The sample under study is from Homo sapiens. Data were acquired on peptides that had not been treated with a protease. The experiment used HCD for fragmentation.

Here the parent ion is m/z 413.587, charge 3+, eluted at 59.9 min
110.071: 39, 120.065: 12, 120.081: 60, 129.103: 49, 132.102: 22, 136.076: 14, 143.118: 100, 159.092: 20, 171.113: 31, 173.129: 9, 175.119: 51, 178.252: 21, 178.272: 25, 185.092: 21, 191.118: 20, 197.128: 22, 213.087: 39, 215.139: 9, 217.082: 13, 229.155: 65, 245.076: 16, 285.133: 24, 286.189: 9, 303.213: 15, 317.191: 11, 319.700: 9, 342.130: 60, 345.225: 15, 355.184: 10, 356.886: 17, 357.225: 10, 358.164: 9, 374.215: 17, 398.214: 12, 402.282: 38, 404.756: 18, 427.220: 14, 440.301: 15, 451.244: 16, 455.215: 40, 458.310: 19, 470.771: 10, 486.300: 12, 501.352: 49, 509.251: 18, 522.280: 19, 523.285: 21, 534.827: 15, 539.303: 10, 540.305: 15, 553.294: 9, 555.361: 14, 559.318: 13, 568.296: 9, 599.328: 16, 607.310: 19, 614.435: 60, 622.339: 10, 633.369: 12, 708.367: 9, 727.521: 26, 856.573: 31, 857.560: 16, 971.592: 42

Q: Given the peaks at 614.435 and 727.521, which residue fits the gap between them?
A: The spacing of 113.086 matches leucine or isoleucine (L/I), whose residue mass is 113.084.

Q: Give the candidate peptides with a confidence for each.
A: AVPDEILVVKR
Estimated confidence: confident

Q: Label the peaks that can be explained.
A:
a(2): 143.118
b(2): 171.113
y(1): 175.119
y(2)-NH3: 286.189
y(2): 303.213
int. PDE: 342.130
y(9)^3: 356.886
int. DEI: 358.164
y(3): 402.282
int. PDEI: 455.215
y(8)^2: 486.300
y(4): 501.352
y(9)^2: 534.827
int. PDEIL: 568.296
b(6)-H2O: 607.310
y(5): 614.435
y(6): 727.521
y(7): 856.573
y(8): 971.592